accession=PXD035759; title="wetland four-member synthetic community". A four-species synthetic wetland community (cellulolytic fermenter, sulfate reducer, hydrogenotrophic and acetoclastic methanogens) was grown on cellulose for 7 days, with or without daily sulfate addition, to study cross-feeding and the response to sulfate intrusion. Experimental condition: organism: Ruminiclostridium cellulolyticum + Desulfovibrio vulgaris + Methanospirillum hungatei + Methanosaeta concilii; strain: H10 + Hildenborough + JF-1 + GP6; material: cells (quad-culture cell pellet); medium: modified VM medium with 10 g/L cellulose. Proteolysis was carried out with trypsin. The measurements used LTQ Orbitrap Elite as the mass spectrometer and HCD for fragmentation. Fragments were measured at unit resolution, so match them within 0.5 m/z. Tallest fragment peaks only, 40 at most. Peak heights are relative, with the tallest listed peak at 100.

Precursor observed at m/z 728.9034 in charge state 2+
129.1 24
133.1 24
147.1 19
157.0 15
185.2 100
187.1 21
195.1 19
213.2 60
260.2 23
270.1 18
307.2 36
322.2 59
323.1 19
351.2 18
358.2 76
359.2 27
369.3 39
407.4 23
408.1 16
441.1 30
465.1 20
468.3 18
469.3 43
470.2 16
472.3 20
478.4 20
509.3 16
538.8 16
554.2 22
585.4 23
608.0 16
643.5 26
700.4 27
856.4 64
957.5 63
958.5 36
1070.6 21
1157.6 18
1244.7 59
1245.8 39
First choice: LVSSLTGVN[Deamidated]VQPNK
Posterior probability: 0.95
Modified residues: deamidation on N9; Theoretical neutral mass: 1455.7933 Da; Precursor mass error: -0.7 ppm; Bond coverage: 9 of 13; Protein match: 2-isopropylmalate synthase (leuA, B8I1T7); Residues: 272-285; Measured neutral mass: 1455.792 Da
Assignments: y1 at 147.1 | y3 at 358.2 | y5 at 585.4 | y6 at 700.4 | y8 at 856.4 | y9 at 957.5 | y10 at 1070.6 | y11 at 1157.6 | y12 at 1244.7 | b2 at 213.2 | y1-H2O at 129.1 | y4-H2O at 468.3 | b2-H2O at 195.1 | b4-H2O at 369.3 | a2 at 185.2 | a5 at 472.3 | y9 13C at 958.5 | y12 13C at 1245.8